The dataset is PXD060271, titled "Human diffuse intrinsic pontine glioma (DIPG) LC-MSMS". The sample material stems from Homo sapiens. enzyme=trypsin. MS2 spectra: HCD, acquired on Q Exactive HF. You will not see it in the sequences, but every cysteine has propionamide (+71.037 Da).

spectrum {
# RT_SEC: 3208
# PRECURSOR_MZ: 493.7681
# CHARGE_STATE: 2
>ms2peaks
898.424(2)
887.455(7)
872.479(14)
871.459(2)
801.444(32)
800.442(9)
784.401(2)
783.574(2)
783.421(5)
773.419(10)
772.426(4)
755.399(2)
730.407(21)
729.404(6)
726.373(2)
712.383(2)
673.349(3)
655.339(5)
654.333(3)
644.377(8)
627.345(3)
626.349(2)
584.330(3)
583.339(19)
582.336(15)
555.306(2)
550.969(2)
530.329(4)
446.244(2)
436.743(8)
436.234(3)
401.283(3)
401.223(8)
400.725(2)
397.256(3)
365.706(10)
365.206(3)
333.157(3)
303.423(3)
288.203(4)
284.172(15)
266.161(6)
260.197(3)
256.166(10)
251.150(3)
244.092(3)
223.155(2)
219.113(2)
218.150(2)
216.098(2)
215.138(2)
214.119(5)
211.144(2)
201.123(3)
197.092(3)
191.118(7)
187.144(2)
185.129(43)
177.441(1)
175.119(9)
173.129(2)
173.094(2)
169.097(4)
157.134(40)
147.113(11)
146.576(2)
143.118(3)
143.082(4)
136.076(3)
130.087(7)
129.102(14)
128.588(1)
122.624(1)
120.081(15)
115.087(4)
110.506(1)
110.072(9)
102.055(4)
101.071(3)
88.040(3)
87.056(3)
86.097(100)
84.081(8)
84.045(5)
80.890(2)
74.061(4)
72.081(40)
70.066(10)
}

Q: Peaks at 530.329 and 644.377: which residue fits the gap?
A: Spacing 114.048 -> asparagine (N), residue mass 114.043.

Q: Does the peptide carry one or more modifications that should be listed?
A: The answer is no.

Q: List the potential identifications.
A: VNENELLR [99%]

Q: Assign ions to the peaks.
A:
V immonium	72.081
E-H2O immonium	84.045
L/I immonium	86.097
N immonium	87.056
E immonium	102.055
y1	175.119
b2-NH3	197.092
b2	214.119
y2	288.203
y3	401.283
y4	530.329
y5-NH3	627.345
y5	644.377
y6-H2O	755.399
y6	773.419
y7	887.455

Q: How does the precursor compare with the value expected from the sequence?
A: The mass error is +2.4 ppm, as the calculated m/z is 493.7669.

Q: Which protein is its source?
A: Thyroid receptor-interacting protein 11 (TRIP11, Q15643), residues 1434 to 1441.

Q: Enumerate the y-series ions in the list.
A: y1, y2, y3, y4, y5, y6 and y7.